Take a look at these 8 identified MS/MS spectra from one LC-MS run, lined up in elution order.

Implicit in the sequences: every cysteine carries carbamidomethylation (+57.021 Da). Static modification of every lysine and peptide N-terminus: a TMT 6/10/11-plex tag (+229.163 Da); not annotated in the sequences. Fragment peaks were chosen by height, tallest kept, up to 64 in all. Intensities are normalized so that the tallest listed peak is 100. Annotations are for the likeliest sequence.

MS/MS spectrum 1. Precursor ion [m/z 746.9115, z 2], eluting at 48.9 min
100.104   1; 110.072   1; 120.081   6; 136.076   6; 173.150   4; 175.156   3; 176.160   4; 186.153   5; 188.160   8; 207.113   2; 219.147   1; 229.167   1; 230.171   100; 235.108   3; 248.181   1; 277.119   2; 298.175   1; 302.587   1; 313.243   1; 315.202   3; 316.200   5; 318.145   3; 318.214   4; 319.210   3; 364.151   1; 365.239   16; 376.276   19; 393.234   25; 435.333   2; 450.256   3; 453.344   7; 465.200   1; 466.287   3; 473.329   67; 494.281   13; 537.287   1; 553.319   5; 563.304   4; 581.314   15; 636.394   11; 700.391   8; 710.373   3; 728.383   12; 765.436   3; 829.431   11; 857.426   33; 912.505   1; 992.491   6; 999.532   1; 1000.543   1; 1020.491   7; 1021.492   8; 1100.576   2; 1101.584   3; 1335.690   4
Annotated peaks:
| m/z | ion |
|---|---|
| 120.081 | imm(F) |
| 136.076 | imm(Y) |
| 207.113 | int(SF-CO) |
| 230.171 | tag ion |
| 235.108 | int(SF) |
| 277.119 | int(FE) |
| 364.151 | int(SFE) |
| 365.239 | a1 |
| 376.276 | y1 |
| 393.234 | b1 |
| 465.200 | int(TSFE) |
| 466.287 | a2 |
| 473.329 | y2 |
| 494.281 | b2 |
| 553.319 | a3 |
| 563.304 | b3-H2O |
| 581.314 | b3 |
| 636.394 | y3 |
| 700.391 | a4 |
| 710.373 | b4-H2O |
| 728.383 | b4 |
| 765.436 | y4 |
| 829.431 | a5 |
| 857.426 | b5 |
| 912.505 | y5 |
| 992.491 | a6 |
| 999.532 | y6 |
| 1000.543 | y6 iso1 |
| 1020.491 | b6 |
| 1021.492 | b6 iso1 |
| 1100.576 | y7 |
| 1101.584 | y7 iso1 |
Candidate: YTSFEYPK, very high, 99%
Error: +4.6 ppm; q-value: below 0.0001

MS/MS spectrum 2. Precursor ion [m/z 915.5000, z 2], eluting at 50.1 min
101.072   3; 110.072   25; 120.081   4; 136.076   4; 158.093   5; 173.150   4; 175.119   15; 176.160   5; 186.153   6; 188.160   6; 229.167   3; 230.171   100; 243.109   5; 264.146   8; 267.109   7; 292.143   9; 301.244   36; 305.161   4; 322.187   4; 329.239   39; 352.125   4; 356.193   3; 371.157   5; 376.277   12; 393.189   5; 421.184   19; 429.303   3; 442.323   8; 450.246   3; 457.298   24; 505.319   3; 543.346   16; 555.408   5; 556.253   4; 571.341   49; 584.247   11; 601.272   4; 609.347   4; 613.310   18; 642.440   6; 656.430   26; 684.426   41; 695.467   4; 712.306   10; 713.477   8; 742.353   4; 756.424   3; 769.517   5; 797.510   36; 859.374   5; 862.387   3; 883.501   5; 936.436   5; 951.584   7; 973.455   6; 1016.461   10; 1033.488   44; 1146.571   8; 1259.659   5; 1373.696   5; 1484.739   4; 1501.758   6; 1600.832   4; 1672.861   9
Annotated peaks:
| m/z | ion |
|---|---|
| 101.072 | imm(Q) |
| 110.072 | imm(H) |
| 120.081 | imm(F) |
| 136.076 | imm(Y) |
| 158.093 | y1-NH3 |
| 175.119 | y1 |
| 230.171 | tag ion |
| 243.109 | int(QN) |
| 267.109 | int(HE) |
| 292.143 | int(PGH) |
| 301.244 | a1 |
| 305.161 | y2-NH3 |
| 322.187 | y2 |
| 329.239 | b1 |
| 356.193 | int(QNL) |
| 421.184 | int(PGHE) |
| 429.303 | a2 |
| 450.246 | y3 |
| 457.298 | b2 |
| 543.346 | a3 |
| 571.341 | b3 |
| 584.247 | int(PGHEY) |
| 609.347 | b9²⁺ |
| 613.310 | y4 |
| 656.430 | a4 |
| 684.426 | b4 |
| 712.306 | int(PGHEYQ) |
| 742.353 | y5 |
| 769.517 | a5 |
| 797.510 | b5 |
| 862.387 | y6-NH3 |
| 936.436 | y7 |
| 951.584 | b7 |
| 1016.461 | y8-NH3 |
| 1033.488 | y8 |
| 1146.571 | y9 |
| 1259.659 | y10 |
| 1373.696 | y11 |
| 1484.739 | y12-NH3 |
| 1501.758 | y12 |
Candidate: VQNLLPGHEYQFR, very high, 99%
Error: +3.7 ppm; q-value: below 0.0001; Protein's organism: Mus musculus

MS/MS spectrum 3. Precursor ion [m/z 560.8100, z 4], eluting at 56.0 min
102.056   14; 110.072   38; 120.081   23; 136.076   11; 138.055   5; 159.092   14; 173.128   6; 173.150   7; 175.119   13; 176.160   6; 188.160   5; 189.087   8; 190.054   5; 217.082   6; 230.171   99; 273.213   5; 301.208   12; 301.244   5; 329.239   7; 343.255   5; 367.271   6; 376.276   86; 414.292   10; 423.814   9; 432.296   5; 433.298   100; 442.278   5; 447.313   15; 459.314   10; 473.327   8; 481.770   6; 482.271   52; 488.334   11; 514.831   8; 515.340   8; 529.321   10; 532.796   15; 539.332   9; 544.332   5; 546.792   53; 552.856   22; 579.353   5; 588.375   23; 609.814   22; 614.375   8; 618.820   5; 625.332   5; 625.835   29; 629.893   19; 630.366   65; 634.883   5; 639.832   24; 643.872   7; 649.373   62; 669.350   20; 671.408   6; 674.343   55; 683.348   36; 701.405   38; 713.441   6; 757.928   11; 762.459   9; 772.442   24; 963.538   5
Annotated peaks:
| m/z | ion |
|---|---|
| 102.056 | imm(E) |
| 159.092 | imm(W) |
| 189.087 | int(SE-CO) |
| 217.082 | int(SE) |
| 230.171 | tag ion |
| 376.276 | y1 |
| 433.298 | y2 |
| 482.271 | b4²⁺ |
| 544.332 | y3-H2O |
| 546.792 | b5²⁺ |
| 639.832 | b6²⁺ |
| 649.373 | y4 |
| 674.343 | b7-H2O²⁺ |
| 683.348 | b7²⁺ |
| 762.459 | y5 |
| 963.538 | b4 |
Candidate: TKCDEWSIISEGK, high, 90%
Error: -0.8 ppm; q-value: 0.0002
Apparently also in the isolation window: AITDAAM(ox)M(ox)AEELKK (4+), giving b2 414.292, b3 515.340, b4 630.366, b5 701.405, b6 772.442

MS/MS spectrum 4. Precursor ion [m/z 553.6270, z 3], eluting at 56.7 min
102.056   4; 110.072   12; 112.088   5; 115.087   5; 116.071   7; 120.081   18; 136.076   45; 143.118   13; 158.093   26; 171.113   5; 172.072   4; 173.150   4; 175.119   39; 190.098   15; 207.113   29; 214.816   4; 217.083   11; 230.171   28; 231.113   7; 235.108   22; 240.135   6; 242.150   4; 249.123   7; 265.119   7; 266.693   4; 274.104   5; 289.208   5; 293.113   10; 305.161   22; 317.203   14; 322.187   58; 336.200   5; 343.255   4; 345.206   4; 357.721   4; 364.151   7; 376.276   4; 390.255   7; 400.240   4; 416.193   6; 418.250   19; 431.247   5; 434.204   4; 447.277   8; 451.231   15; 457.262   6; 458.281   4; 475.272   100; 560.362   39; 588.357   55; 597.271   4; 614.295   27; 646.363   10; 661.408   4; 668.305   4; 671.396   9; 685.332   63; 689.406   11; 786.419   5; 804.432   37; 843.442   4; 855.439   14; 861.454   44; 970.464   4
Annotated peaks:
| m/z | ion |
|---|---|
| 102.056 | imm(E) |
| 112.088 | imm(R-NH3) |
| 120.081 | imm(F) |
| 136.076 | imm(Y) |
| 143.118 | int(GL-CO) |
| 158.093 | y1-NH3 |
| 171.113 | int(GL) |
| 175.119 | y1 |
| 207.113 | int(AY-CO) |
| 217.083 | int(TD) |
| 230.171 | tag ion |
| 235.108 | int(AY) |
| 242.150 | int(GIA) |
| 265.119 | int(YE-CO) |
| 274.104 | int(TDG) |
| 289.208 | a1 |
| 293.113 | int(YE) |
| 305.161 | y2-NH3 |
| 317.203 | b1 |
| 322.187 | y2 |
| 364.151 | int(AYE) |
| 390.255 | a2 |
| 400.240 | b2-H2O |
| 418.250 | b2 |
| 434.204 | y3-NH3 |
| 447.277 | a3 |
| 451.231 | y3 |
| 457.262 | b3-H2O |
| 475.272 | b3 |
| 560.362 | a4 |
| 588.357 | b4 |
| 597.271 | y4-NH3 |
| 614.295 | y4 |
| 661.408 | a5 |
| 668.305 | y5-NH3 |
| 671.396 | b5-H2O |
| 685.332 | y5 |
| 689.406 | b5 |
| 786.419 | b6-H2O |
| 804.432 | b6 |
| 843.442 | b7-H2O |
| 855.439 | y7 |
| 861.454 | b7 |
| 970.464 | y8 |
Candidate: STGLTDGIAYEFR, very high, 99%
Error: +4.7 ppm; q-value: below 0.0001; Protein's organism: Mus musculus

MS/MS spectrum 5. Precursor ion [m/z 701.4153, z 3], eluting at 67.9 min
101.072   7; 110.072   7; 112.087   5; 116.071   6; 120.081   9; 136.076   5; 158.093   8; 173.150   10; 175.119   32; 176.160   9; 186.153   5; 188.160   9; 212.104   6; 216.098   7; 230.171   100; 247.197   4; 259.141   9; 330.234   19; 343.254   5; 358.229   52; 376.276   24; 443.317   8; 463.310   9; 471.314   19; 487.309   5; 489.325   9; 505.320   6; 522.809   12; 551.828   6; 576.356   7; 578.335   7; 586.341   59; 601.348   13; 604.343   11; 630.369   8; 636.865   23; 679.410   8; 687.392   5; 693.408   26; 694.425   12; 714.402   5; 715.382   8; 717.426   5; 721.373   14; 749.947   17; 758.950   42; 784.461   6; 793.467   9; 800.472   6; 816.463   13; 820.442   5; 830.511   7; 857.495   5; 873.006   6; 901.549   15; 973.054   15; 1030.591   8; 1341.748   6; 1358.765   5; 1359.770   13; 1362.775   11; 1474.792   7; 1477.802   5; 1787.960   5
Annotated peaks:
| m/z | ion |
|---|---|
| 101.072 | imm(Q) |
| 112.087 | imm(R-NH3) |
| 158.093 | y1-NH3 |
| 175.119 | y1 |
| 216.098 | int(SQ) |
| 230.171 | tag ion |
| 259.141 | y2-NH3 |
| 330.234 | a1 |
| 358.229 | b1 |
| 443.317 | a2 |
| 471.314 | b2 |
| 487.309 | int(EK) |
| 586.341 | b3 |
| 601.348 | b6²⁺ |
| 604.343 | y5 |
| 636.865 | b7²⁺ |
| 687.392 | a4 |
| 693.408 | b8²⁺ |
| 694.425 | y10²⁺ |
| 715.382 | b4 |
| 717.426 | y6 |
| 749.947 | b9²⁺ |
| 758.950 | y11²⁺ |
| 784.461 | b10-H2O²⁺ |
| 793.467 | b10²⁺ |
| 816.463 | y12²⁺ |
| 830.511 | y7 |
| 857.495 | b11²⁺ |
| 873.006 | y13²⁺ |
| 901.549 | y8 |
| 1030.591 | y9 |
Candidate: QLDEKEALISQLTR, very high, 99%
Error: +4.4 ppm; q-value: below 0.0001; Protein's organism: Mus musculus

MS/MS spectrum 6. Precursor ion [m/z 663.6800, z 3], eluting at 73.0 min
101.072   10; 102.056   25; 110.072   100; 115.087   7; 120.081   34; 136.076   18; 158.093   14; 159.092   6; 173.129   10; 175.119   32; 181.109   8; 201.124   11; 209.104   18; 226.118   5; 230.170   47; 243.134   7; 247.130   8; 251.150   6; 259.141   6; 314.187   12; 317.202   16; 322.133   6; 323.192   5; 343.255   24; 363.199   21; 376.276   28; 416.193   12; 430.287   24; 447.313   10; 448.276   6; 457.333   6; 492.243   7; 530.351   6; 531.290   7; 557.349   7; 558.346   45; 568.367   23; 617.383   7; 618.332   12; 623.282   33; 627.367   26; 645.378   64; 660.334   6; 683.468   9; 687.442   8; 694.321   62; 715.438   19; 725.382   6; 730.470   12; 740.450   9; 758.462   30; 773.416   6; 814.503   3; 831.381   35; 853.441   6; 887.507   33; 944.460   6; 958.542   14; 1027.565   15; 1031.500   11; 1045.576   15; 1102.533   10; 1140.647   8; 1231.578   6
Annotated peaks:
| m/z | ion |
|---|---|
| 101.072 | imm(Q) |
| 102.056 | imm(E) |
| 110.072 | imm(H) |
| 158.093 | y1-NH3 |
| 173.129 | int(SL-CO) |
| 175.119 | y1 |
| 181.109 | int(HA-CO) |
| 201.124 | int(SL) |
| 209.104 | int(HA) |
| 230.170 | tag ion |
| 243.134 | int(LE) |
| 251.150 | int(LH) |
| 259.141 | y2-NH3 |
| 317.202 | b1 |
| 363.199 | y3 |
| 416.193 | y7²⁺ |
| 430.287 | b2 |
| 492.243 | y4 |
| 530.351 | a3 |
| 558.346 | b3 |
| 617.383 | a4 |
| 623.282 | y5 |
| 627.367 | b4-H2O |
| 645.378 | b4 |
| 694.321 | y6 |
| 730.470 | a5 |
| 740.450 | b5-H2O |
| 758.462 | b5 |
| 831.381 | y7 |
| 887.507 | b6 |
| 944.460 | y8 |
| 958.542 | b7 |
| 1027.565 | b8-H2O |
| 1031.500 | y9 |
| 1045.576 | b8 |
| 1102.533 | y10 |
| 1140.647 | b9-H2O |
| 1231.578 | y11 |
Candidate: SLQSLEASLHAMESTR, high, 90%
Error: -0.9 ppm; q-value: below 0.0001; Protein's organism: Mus musculus

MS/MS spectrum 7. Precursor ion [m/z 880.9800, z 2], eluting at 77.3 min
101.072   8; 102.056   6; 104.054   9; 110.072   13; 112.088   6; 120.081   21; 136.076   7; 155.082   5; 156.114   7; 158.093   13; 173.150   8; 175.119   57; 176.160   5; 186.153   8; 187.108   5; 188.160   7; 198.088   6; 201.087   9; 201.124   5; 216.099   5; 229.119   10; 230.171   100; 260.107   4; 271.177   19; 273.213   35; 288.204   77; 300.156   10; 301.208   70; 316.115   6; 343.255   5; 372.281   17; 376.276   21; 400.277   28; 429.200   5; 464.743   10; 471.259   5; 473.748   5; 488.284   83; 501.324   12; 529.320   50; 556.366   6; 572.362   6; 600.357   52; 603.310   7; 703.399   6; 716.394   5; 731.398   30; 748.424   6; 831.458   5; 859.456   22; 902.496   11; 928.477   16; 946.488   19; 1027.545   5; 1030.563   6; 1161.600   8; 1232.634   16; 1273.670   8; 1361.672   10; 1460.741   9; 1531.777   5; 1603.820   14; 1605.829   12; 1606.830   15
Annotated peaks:
| m/z | ion |
|---|---|
| 101.072 | imm(Q) |
| 102.056 | imm(E) |
| 104.054 | imm(M) |
| 112.088 | imm(R-NH3) |
| 158.093 | y1-NH3 |
| 175.119 | y1 |
| 187.108 | int(SV) |
| 198.088 | int(QS-H2O) |
| 201.087 | int(EA) |
| 201.124 | int(VE-CO) |
| 216.099 | int(QS) |
| 229.119 | int(VE) |
| 230.171 | tag ion |
| 260.107 | int(MQ) |
| 271.177 | y2-NH3 |
| 273.213 | a1 |
| 288.204 | y2 |
| 300.156 | int(VEA) |
| 301.208 | b1 |
| 316.115 | int(DAE) |
| 372.281 | a2 |
| 400.277 | b2 |
| 429.200 | int(LDAE) |
| 471.259 | y4-NH3 |
| 488.284 | y4 |
| 501.324 | a3 |
| 529.320 | b3 |
| 572.362 | a4 |
| 600.357 | b4 |
| 603.310 | y5 |
| 703.399 | a5 |
| 716.394 | y6 |
| 731.398 | b5 |
| 831.458 | a6 |
| 859.456 | b6 |
| 902.496 | y8 |
| 928.477 | b7-H2O |
| 946.488 | b7 |
| 1027.545 | b8-H2O |
| 1030.563 | y9 |
| 1161.600 | y10 |
| 1232.634 | y11 |
| 1273.670 | b10 |
| 1361.672 | y12 |
| 1460.741 | y13 |
Candidate: AVEAMQSVLDAEIR, very high, 99%
Error: +6.4 ppm; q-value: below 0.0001; Protein's organism: Mus musculus

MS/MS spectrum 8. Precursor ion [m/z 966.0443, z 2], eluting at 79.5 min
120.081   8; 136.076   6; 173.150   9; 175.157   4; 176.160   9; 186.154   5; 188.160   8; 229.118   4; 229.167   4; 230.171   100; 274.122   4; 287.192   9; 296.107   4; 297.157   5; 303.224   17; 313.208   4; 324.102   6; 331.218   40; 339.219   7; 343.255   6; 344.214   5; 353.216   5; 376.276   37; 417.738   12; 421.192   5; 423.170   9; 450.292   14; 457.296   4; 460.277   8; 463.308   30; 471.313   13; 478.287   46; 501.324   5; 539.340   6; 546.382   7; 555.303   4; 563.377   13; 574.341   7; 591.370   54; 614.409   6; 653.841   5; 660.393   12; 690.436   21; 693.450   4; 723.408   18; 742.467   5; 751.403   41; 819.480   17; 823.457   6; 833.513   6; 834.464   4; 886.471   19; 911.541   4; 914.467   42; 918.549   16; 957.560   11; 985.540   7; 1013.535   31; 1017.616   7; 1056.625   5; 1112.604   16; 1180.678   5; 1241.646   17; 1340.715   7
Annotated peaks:
| m/z | ion |
|---|---|
| 120.081 | imm(F) |
| 136.076 | imm(Y) |
| 229.118 | int(VE) |
| 230.171 | tag ion |
| 274.122 | int(LC) |
| 296.107 | int(CY-CO) |
| 303.224 | a1 |
| 324.102 | int(CY) |
| 331.218 | b1 |
| 376.276 | y1 |
| 421.192 | int(FLC) |
| 423.170 | int(CYV) |
| 450.292 | a2 |
| 460.277 | b2-H2O |
| 463.308 | y2 |
| 478.287 | b2 |
| 563.377 | a3 |
| 574.341 | y3-NH3 |
| 591.370 | b3 |
| 690.436 | y4 |
| 723.408 | a4 |
| 751.403 | b4 |
| 819.480 | y5 |
| 886.471 | a5 |
| 914.467 | b5 |
| 918.549 | y6 |
| 985.540 | a6 |
| 1013.535 | b6 |
| 1017.616 | y7 |
| 1112.604 | b7 |
| 1180.678 | y8 |
| 1241.646 | b8 |
| 1340.715 | b9 |
Candidate: TFLCYVVEVQSK, very high, 99%
Error: +5.2 ppm; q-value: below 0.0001; Protein's organism: Mus musculus
Apparently also in the isolation window: ISALQSAGVVVSM(ox)SPAQLGTTIYK (3+), giving b3 501.324, y2 539.340, b4 614.409, b5 742.467, y6 911.541, b8 957.560, b9 1056.625

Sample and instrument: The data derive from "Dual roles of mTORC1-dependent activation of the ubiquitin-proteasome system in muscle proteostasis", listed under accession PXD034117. Sample: Mus musculus. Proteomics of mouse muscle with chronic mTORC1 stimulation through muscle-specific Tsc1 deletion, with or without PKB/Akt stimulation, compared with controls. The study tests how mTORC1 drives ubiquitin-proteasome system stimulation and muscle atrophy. The digest was prepared with trypsin. These spectra were measured on Q Exactive HF.